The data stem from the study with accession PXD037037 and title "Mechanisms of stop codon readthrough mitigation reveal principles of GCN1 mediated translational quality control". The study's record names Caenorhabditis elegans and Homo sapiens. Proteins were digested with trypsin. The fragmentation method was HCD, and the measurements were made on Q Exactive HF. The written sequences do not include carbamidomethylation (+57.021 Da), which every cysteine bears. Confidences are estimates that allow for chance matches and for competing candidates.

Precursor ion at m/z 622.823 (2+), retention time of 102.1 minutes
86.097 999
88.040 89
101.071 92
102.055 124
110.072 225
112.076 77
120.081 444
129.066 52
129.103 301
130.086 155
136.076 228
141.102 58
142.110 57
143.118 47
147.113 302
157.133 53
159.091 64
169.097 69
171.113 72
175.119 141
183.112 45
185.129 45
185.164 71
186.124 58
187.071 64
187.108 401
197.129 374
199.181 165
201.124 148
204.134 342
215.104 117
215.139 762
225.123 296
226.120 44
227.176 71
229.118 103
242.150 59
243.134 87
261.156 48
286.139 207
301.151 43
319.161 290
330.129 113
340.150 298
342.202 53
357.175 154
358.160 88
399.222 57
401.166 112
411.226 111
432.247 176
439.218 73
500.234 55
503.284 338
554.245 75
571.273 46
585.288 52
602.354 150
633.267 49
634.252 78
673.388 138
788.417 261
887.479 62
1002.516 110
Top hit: ELDVDAVALDGK, 99%
Modified residues: none
Elemental formula: C53H89N13O21
Cleavages seen: 10 of 11
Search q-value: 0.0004
Protein: Multifunctional protein pyr-1 (pyr-1, Q18990)
Measured neutral mass: 1243.631 Da
Residues whose order the peaks leave open: E1-L2
Interpreted peaks: 86.097 -> imm. L/I; 88.040 -> imm. D; 102.055 -> a1; 129.103 -> y1-H2O; 130.086 -> y1-NH3; 143.118 -> int. AV-CO; 147.113 -> y1; 157.133 -> int. AL-CO; 171.113 -> int. AV; 185.129 -> int. AL; 186.124 -> y2-H2O; 187.071 -> int. DA; 187.108 -> y2-NH3; 201.124 -> int. LD-CO; 204.134 -> y2; 215.104 -> int. DV; 215.139 -> a2; 225.123 -> b2-H2O; 229.118 -> int. LD; 242.150 -> int. AVA; 243.134 -> b2; 286.139 -> int. VDA; 301.151 -> y3-H2O; 319.161 -> y3; 330.129 -> int. DVD; 340.150 -> b3-H2O; 357.175 -> int. DAVA; 358.160 -> b3; 399.222 -> int. VALD; 401.166 -> int. DVDA; 432.247 -> y4; 439.218 -> b4-H2O; 503.284 -> y5; 554.245 -> b5-H2O; 602.354 -> y6; 673.388 -> y7; 788.417 -> y8; 887.479 -> y9; 1002.516 -> y10